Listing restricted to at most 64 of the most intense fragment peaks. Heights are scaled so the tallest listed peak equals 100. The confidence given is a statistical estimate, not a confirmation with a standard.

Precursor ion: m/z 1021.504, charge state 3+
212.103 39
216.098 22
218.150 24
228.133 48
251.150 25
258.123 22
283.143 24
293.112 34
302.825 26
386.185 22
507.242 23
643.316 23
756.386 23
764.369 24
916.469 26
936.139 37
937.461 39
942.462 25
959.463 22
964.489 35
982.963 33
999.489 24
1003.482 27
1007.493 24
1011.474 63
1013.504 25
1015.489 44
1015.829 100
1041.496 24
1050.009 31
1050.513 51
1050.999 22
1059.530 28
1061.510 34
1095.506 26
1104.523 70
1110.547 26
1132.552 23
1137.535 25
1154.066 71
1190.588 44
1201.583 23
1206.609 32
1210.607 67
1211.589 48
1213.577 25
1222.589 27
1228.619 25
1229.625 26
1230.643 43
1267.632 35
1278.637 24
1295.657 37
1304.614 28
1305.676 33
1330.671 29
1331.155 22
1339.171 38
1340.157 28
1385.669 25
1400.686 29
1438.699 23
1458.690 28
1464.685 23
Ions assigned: {"507.242": "y5", "764.369": "y8", "964.489": "y10", "1190.588": "y12", "1304.614": "y13", "982.963": "y19(2+)", "1011.474": "y20(2+)", "1104.523": "y22(2+)", "1154.066": "y23(2+)", "1210.607": "y24(2+)", "1295.657": "y26(2+)", "1339.171": "y27(2+)", "1438.699": "y29(2+)", "258.123": "b2", "386.185": "b3", "643.316": "b6", "1400.686": "y14-NH3", "1095.506": "y22-H2O(2+)", "1201.583": "y24-H2O(2+)", "1330.671": "y27-NH3(2+)", "1015.489": "prec-H2O(3+)", "1015.829": "prec-NH3(3+)", "212.103": "internal NP", "216.098": "internal QS", "228.133": "internal IN"}
Ranking:
1. WAQSGLIVSVGPPVESINPETVSGLSTGDK plus a calcium ion in place of two protons (+37.947 Da), site not determined: 40%
2. something unlisted: 60%
Measured neutral mass: 3061.490 Da

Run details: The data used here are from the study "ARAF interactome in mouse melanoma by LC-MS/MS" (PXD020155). Taxonomy: Mus musculus. Sample conditions: strain: NRAS-mutated mouse melanoma cells; material: cultured melanoma cells; medium: HAM F-12 with 10% fetal bovine serum; extract: anti-ARAF immunoprecipitation, on-bead tryptic digest. Protein cleavage by trypsin. The mass spectrometer used was Q Exactive HF-X, with HCD as the fragmentation method.